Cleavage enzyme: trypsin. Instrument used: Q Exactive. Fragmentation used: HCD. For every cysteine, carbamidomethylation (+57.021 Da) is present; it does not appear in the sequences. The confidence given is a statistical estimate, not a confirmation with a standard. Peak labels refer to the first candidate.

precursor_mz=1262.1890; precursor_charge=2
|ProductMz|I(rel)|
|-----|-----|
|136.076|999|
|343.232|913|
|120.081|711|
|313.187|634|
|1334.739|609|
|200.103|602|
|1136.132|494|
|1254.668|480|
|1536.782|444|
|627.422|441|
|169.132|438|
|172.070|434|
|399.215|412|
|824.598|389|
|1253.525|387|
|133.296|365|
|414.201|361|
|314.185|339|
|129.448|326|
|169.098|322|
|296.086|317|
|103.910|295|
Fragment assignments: 343.232 y3 +PVK, 200.103 b2 +QA, 313.187 b3 +L, 1536.782 b14, 136.076 Y immonium
Best candidate: QALYDVLESGLPLHTLDITTPVK
Estimated probability: 0.60